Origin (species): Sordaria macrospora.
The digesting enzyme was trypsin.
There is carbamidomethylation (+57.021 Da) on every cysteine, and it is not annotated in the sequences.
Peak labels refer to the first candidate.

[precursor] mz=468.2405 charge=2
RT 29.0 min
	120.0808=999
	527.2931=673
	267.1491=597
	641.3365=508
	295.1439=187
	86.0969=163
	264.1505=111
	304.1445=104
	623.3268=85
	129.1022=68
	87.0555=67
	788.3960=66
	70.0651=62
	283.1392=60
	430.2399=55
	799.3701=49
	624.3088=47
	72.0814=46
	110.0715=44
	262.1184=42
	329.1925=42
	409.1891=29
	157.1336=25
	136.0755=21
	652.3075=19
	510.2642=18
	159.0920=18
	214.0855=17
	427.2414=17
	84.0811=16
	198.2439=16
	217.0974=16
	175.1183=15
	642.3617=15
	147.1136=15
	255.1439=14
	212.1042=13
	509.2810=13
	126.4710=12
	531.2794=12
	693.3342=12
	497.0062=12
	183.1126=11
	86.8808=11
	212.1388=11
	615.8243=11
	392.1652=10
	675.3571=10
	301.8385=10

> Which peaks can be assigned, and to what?
70.07	imm(P)
87.06	imm(N)
120.08	imm(F)
175.12	y1
212.10	NP internal
255.14	y2-NH3
262.12	FN internal
264.15	y5++
267.15	a2
295.14	b2
329.19	y3
409.19	b3
430.24	y4
509.28	y5-H2O
510.26	y5-NH3
527.29	y5
623.33	y6-H2O
624.31	y6-NH3
641.34	y6

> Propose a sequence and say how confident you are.
- FFNPTGPR: confident